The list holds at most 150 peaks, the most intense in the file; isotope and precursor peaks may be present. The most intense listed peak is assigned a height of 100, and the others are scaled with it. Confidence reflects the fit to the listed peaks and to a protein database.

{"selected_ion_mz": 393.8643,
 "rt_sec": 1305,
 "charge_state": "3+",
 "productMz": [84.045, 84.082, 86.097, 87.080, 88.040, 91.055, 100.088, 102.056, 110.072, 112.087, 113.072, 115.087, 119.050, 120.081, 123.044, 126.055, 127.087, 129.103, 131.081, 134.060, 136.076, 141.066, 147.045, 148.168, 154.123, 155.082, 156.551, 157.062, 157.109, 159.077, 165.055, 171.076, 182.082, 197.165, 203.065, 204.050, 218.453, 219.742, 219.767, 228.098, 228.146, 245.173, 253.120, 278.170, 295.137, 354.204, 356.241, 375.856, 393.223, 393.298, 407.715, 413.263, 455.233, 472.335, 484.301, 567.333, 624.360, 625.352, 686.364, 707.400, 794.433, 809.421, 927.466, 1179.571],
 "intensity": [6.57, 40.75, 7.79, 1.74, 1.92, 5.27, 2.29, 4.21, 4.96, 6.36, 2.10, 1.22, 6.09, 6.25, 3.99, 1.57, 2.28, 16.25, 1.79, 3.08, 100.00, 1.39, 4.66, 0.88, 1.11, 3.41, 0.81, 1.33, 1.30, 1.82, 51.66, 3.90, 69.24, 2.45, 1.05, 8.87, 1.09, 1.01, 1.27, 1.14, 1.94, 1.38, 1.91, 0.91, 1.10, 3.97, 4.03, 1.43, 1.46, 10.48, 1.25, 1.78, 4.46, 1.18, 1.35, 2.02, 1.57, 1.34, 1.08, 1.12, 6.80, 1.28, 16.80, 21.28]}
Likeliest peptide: RAKGPGGTSDAY
Reliability: confident
Molecular formula: C49H78N16O18 | Bond coverage: 7 of 11 | From protein: Rab11 family-interacting protein 1 (RAB11FIP1, Q6WKZ4) | Protein positions: 31-42 | Species: Homo sapiens | Neutral mass: 1178.571 Da
Fragment ions:
mz,ion
182.082,y1
253.120,y2
228.146,b2
356.241,b3
413.263,b4
567.333,b6
624.360,b7
927.466,b10
707.400,b8-18
354.204,b8-18^2
794.433,b9-18
455.233,b10-18^2
1179.571,prec
127.087,int(GP-28)
131.081,int(GT-28)
141.066,int(GT-18)
155.082,int(GP)
159.077,int(GT)
203.065,int(SD)
84.082,immonium K-17
88.040,immonium D
112.087,immonium R-17
136.076,immonium Y

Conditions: Organism: Homo sapiens. The sample: extract: MHC class I immunoprecipitated peptides. Protease: none. The instrument used was orbitrap.